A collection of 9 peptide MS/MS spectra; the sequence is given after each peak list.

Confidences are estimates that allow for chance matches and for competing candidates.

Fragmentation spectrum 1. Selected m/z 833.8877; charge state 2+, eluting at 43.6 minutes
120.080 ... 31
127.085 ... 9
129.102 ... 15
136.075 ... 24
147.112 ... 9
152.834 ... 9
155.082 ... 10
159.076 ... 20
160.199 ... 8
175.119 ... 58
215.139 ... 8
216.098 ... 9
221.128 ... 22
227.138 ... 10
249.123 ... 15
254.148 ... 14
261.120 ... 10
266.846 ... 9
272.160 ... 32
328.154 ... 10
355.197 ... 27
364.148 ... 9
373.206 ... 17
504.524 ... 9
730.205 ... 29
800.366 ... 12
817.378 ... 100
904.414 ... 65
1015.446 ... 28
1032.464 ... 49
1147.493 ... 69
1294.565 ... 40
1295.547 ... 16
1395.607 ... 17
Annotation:
y1 +R	175.119
y7	817.378
y8 +S	904.414
y9 +Q	1032.464
y10 +D	1147.493
y11 +F	1294.565
y12 +T	1395.607
b2 +TG	159.076
b3 +L	272.160
b4 +T	373.206
y9-NH3	1015.446
b3-H2O	254.148
b4-H2O	355.197
internal LT	215.139
internal QS	216.098
internal TF-CO	221.128
internal TF	249.123
internal TFD	364.148
Imm-F	120.080
Best match: TGLTFDQSPTNNTDR [99%]
PTMs: none; Elemental formula: C68H107N21O28; Calculated monoisotopic mass: 1665.7594 Da; Explained intensity: 77%; Order not shown by the fragments: T1-G2, P9-D14

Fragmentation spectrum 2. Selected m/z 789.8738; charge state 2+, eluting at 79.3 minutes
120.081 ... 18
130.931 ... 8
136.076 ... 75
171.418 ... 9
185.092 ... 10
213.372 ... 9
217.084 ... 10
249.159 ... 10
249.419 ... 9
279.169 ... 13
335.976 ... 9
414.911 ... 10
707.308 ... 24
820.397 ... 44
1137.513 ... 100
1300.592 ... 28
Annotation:
y2 +IF	279.169
b6	707.308
b7 +L	820.397
b10 +TTD	1137.513
Imm-F	120.081
Imm-Y	136.076
Best match: NRDSSFLTTDYIF [90%]
PTMs: none; Elemental formula: C71H103N17O24; Calculated monoisotopic mass: 1577.7362 Da; Explained intensity: 71%; Order not shown by the fragments: N1-F6, T8-D10, I12-F13

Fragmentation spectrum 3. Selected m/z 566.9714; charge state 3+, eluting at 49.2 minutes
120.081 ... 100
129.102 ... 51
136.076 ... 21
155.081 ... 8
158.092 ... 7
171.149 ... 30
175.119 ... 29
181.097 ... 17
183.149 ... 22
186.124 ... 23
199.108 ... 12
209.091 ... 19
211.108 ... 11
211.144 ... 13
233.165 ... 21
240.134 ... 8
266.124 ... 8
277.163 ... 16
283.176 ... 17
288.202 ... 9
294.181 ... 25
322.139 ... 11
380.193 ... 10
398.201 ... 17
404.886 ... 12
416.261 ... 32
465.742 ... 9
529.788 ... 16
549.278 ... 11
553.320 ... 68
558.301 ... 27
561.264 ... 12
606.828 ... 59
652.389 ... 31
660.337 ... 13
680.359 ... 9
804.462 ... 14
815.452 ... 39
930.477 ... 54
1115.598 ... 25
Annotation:
y1 +R	175.119
y2 +L	288.202
y3 +Q	416.261
y4 +H	553.320
y4(2+)	277.163
y5 +V	652.389
y6 +Y	815.452
y7 +D	930.477
y7(2+)	465.742
y8(2+) +K	529.788
y9 +G	1115.598
y9(2+)	558.301
y10(2+) +P	606.828
y11(2+) +F	680.359
y1-NH3	158.092
b2-H2O	209.091
a2	199.108
internal PG	155.081
internal PL-CO	183.149
internal GK	186.124
internal PL	211.144
internal HQ	266.124
internal PGK	283.176
internal PGKD	398.201
internal PGKDY	561.264
internal PGKDYV	660.337
Imm-F	120.081
Imm-Y	136.076
Best match: EPLFPGKDYVHQLR [99%]
PTMs: none; Elemental formula: C79H119N21O21; Calculated monoisotopic mass: 1697.8889 Da; Explained intensity: 76%; Order not shown by the fragments: E1-L3

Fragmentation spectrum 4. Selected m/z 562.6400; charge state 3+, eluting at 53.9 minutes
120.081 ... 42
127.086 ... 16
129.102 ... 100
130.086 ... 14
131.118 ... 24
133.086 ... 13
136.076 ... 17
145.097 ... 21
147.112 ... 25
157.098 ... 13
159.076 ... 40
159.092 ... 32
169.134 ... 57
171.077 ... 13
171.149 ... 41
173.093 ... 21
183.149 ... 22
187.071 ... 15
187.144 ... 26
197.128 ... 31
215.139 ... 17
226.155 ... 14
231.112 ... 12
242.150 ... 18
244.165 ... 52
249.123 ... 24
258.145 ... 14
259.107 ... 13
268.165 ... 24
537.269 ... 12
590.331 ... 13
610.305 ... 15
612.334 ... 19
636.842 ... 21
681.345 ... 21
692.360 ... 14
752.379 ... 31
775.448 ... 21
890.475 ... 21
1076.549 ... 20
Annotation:
y1 +K	147.112
y2 +P	244.165
y5 +AFQ	590.331
y7 +GK	775.448
y8 +D	890.475
y9 +W	1076.549
y11(2+) +PV	636.842
b2 +AT	173.093
y1-H2O	129.102
y1-NH3	130.086
y2-H2O	226.155
y12-NH3(2+)	692.360
b3-H2O	268.165
a2	145.097
Imm-F	120.081
Imm-W	159.092
Best match: ATIQPVWDGKAFQPK [99%]
PTMs: none; Elemental formula: C79H120N20O21; Calculated monoisotopic mass: 1684.8937 Da; Explained intensity: 47%; Order not shown by the fragments: A1-T2, I3-Q4, P5-V6, G9-K10, A11-Q13

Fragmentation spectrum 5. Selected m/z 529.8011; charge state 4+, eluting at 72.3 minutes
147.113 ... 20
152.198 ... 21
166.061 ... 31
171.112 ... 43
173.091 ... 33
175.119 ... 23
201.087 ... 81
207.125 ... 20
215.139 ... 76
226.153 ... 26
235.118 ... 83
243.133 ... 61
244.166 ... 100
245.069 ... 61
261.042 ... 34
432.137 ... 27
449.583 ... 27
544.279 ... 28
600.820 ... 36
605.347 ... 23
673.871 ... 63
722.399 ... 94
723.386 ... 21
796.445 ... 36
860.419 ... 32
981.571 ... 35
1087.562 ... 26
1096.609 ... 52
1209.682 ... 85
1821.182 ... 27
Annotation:
y1 +K	147.113
y2 +P	244.166
y8	981.571
y9 +D	1096.609
y10 +L	1209.682
y10(2+)	605.347
y11(2+) +H	673.871
y11(3+)	449.583
y12(2+) +P	722.399
b2 +VA	171.112
y2-H2O	226.153
internal AE-CO	173.091
internal AE	201.087
internal PH-CO	207.125
internal EL-CO	215.139
internal PH	235.118
internal EL	243.133
Best match: VAELLFPHLDIERPELPK [90%]
PTMs: none; Elemental formula: C99H158N24O27; Calculated monoisotopic mass: 2115.1728 Da; Explained intensity: 70%; Order not shown by the fragments: V1-A2, E3-F6, I11-L16

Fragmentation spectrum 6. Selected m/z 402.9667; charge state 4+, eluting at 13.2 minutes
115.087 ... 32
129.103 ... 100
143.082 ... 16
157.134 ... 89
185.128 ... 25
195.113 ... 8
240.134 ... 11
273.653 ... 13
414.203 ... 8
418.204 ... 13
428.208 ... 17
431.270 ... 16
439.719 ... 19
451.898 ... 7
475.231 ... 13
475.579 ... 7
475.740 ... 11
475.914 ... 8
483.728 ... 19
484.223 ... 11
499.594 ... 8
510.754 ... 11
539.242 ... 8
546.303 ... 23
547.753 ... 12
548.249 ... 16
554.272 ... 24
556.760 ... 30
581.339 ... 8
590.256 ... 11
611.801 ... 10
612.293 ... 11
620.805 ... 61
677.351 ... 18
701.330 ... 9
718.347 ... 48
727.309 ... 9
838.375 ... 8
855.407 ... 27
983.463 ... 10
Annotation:
y3 +RQK	431.270
y4 +D	546.303
y4(2+)	273.653
y6 +GD	718.347
y7 +H	855.407
y7(2+)	428.208
y8 +Q	983.463
y9(2+) +E	556.760
y10(2+) +K	620.805
y10(3+)	414.203
y11(2+) +L	677.351
y11(3+)	451.898
y12(3+) +A	475.579
b2 +LA	185.128
y1-H2O	129.103
y7-NH3	838.375
y8-NH3(2+)	483.728
y9-H2O(2+)	547.753
y9-NH3(2+)	548.249
y10-H2O(2+)	611.801
y10-NH3(2+)	612.293
a2	157.134
internal AA-CO	115.087
internal AA	143.082
y12(3+) 13C	475.914
Best match: LAALKEQHGDDRQK [99%]
PTMs: none; Elemental formula: C67H113N23O23; Calculated monoisotopic mass: 1607.8380 Da; Explained intensity: 78%; Order not shown by the fragments: L1-A2, G9-D10, R12-K14

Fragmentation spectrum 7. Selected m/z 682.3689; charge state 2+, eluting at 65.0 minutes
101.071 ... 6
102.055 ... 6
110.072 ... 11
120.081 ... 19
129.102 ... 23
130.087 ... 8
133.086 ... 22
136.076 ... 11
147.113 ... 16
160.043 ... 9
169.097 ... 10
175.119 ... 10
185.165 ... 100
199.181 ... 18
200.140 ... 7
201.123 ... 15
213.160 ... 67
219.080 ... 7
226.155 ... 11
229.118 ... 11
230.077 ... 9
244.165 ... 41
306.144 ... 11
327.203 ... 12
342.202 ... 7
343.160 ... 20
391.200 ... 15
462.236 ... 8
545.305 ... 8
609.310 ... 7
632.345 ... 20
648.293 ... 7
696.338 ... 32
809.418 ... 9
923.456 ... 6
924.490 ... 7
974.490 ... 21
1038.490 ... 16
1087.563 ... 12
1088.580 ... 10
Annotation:
y1 +K	147.113
y2 +P	244.165
y4 +SM	462.236
y5 +F	609.310
y6 +S	696.338
y7 +L	809.418
y8 +N	923.456
y9 +D	1038.490
b2 +VL	213.160
y1-H2O	129.102
y1-NH3	130.087
y2-H2O	226.155
a2	185.165
internal LS	201.123
internal SM	219.080
internal ID	229.118
internal DN	230.077
internal LID	342.202
internal IDN	343.160
Imm-F	120.081
Best match: VLIDNLSFSMPK [99%]
PTMs: none; Elemental formula: C62H102N14O18S; Calculated monoisotopic mass: 1362.7217 Da; Explained intensity: 65%; Order not shown by the fragments: V1-L2, S9-M10

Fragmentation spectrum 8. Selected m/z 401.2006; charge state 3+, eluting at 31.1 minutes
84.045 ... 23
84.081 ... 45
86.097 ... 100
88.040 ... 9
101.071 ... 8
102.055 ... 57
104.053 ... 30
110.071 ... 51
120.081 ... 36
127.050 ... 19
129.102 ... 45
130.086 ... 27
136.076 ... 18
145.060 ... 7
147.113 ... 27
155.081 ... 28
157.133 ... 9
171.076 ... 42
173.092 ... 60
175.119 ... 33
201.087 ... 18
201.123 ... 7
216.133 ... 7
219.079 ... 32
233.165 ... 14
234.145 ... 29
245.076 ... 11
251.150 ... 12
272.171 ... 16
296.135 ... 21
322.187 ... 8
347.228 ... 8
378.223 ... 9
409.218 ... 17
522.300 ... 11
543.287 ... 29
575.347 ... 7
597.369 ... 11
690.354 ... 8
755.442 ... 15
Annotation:
y1 +K	147.113
y2 +S	234.145
y3 +I	347.228
y5 +HL	597.369
y7 +SA	755.442
y7(2+)	378.223
b2 +AE	201.087
y1-H2O	129.102
y1-NH3	130.086
y2-H2O	216.133
a2	173.092
internal IS	201.123
internal MS	219.079
internal ED	245.076
internal HL	251.150
internal SAH	296.135
internal AHL	322.187
internal SAHL	409.218
Imm-E-H2O	84.045
Imm-K-NH3	84.081
Imm-L/I	86.097
Imm-D	88.040
Imm-E	102.055
Imm-M	104.053
Imm-H	110.071
Best match: AEDMSAHLISK [99%]
PTMs: none; Elemental formula: C50H84N14O18S; Calculated monoisotopic mass: 1200.5809 Da; Explained intensity: 70%; Order not shown by the fragments: A1-E2, D3-M4, S5-A6, H7-L8

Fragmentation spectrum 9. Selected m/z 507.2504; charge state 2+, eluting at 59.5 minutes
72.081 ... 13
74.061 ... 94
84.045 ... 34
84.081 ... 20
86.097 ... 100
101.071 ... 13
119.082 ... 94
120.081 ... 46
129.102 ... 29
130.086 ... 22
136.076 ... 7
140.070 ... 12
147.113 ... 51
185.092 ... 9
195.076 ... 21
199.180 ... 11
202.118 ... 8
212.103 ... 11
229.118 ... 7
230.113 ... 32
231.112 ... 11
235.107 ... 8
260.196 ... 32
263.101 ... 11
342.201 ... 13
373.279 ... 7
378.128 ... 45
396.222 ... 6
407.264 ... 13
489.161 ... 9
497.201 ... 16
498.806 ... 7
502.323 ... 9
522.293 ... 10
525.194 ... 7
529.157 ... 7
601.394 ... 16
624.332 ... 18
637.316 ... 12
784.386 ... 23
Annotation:
y1 +K	147.113
y2 +L	260.196
y3 +F	407.264
y4 +D	522.293
y5 +D	637.316
y6 +F	784.386
b2 +TQ	230.113
y1-H2O	129.102
y1-NH3	130.086
b2-H2O	212.103
a1	74.061
a2	202.118
internal FD-CO	235.107
internal FD	263.101
internal FDD	378.128
internal FDDF	525.194
Imm-Q-NH3	84.045
Imm-K-NH3	84.081
Imm-L/I	86.097
Imm-Q	101.071
Imm-F	120.081
Best match: TQFDDFLK [99%]
PTMs: none; Elemental formula: C47H68N10O15; Calculated monoisotopic mass: 1012.4866 Da; Explained intensity: 68%; Order not shown by the fragments: T1-Q2

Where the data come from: Enzymatic digestion was performed using trypsin. Measured on Q Exactive (HCD).